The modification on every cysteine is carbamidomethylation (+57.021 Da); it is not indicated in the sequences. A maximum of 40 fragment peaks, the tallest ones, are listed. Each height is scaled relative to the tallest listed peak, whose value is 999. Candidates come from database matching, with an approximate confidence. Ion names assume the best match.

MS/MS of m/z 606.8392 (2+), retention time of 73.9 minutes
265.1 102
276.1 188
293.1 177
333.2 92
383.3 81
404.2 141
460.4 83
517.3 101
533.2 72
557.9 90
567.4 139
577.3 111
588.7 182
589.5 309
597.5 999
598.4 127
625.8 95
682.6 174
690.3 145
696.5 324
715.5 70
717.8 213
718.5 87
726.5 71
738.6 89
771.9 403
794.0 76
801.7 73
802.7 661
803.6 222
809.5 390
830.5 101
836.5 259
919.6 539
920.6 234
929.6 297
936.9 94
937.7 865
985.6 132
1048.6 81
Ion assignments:
383.3 → y3 +EVK[Label:13C(6)15N(2)]
567.4 → y5 +AI
696.5 → y6 +E
809.5 → y7 +I
937.7 → y8 +Q
533.2 → y9^2 +Q
276.1 → b2 +FQ
404.2 → b3 +Q
517.3 → b4 +I
830.5 → b7 +EAI
1048.6 → y9-NH3
597.5 → precursor-H2O^2
Proposed sequence: FQQIEAIEVK[Label:13C(6)15N(2)]
Estimated probability: 99%
Close rivals: n/a
Modified residues: a heavy SILAC label on K10
Theoretical neutral mass: 1211.6641 Da
Mass error: -0.2 ppm
Source protein: Putative zinc metalloprotease SAV1262 (SAV1262, P63332)
Position in protein: 107-116
Order taken from the database: A6-I7, E8-K10

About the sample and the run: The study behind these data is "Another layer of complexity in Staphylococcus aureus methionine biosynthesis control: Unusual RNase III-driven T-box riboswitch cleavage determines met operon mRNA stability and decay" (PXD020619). The sample was prepared from Staphylococcus aureus subsp. aureus str. Newman. The proteins had been digested by trypsin. The experiment used CID for fragmentation. Fragment tolerance: 0.5 m/z.